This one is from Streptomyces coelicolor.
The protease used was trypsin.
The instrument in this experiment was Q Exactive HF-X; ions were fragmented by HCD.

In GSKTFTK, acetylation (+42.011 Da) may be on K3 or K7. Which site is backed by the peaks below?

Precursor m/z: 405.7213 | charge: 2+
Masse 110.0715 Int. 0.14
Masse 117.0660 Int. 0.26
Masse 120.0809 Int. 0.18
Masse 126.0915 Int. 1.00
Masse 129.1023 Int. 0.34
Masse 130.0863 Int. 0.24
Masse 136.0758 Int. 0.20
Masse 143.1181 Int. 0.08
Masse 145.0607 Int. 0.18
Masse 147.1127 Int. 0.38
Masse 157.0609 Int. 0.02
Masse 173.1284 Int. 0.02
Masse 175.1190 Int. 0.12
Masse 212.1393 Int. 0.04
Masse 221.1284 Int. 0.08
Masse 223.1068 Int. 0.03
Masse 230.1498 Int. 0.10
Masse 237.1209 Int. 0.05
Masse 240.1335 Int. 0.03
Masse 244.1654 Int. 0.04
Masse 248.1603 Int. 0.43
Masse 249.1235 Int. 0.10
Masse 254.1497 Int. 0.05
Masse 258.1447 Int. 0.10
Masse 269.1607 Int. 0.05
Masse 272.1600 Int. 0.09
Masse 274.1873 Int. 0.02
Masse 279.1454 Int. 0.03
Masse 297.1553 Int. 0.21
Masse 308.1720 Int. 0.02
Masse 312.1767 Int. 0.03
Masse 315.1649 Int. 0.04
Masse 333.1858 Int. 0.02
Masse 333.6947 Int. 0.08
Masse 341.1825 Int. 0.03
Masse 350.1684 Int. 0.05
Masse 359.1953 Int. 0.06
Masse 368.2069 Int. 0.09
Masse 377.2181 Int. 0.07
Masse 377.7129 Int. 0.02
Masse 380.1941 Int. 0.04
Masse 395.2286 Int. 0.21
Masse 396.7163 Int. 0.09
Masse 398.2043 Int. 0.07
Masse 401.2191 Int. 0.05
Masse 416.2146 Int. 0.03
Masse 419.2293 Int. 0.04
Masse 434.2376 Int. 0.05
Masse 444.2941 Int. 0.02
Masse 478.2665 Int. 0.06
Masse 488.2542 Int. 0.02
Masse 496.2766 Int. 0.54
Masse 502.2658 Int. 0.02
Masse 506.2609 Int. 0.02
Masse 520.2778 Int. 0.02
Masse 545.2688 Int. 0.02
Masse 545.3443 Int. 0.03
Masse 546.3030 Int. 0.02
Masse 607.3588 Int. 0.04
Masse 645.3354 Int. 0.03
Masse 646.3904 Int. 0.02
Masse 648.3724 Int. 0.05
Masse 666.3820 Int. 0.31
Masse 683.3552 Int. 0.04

Take y1 at 147.1127, y2 at 248.1603 and y4 at 496.2766: this evidence fits K3 and not K7. K3 carries the modification: GSK[Acetyl]TFTK.

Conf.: firm, 99%
Fragment ions: 147.1127 y1, 248.1603 y2, 395.2286 y3, 496.2766 y4, 666.3820 y5, 333.6947 y5++, 145.0607 b2, 315.1649 b3, 416.2146 b4, 129.1023 y1-H2O, 130.0863 y1-NH3, 230.1498 y2-H2O, 377.2181 y3-H2O, 478.2665 y4-H2O, 648.3724 y5-H2O, 368.2069 y6-H2O++, 297.1553 b3-H2O, 398.2043 b4-H2O, 545.2688 b5-H2O, 117.0660 a2, 396.7163 precursor-H2O++, 221.1284 int TF-CO, 240.1335 int SK[Acetyl]-H2O, 244.1654 int K[Acetyl]T-CO, 249.1235 int TF, 254.1497 int K[Acetyl]T-H2O, 258.1447 int SK[Acetyl], 272.1600 int K[Acetyl]T, 341.1825 int SK[Acetyl]T-H2O, 350.1684 int TFT, 359.1953 int SK[Acetyl]T, 401.2191 int K[Acetyl]TF-H2O, 419.2293 int K[Acetyl]TF, 506.2609 int SK[Acetyl]TF, 520.2778 int K[Acetyl]TFT, 120.0809 immonium F, 126.0915 immonium K(ac)-NH3, 143.1181 immonium K(ac)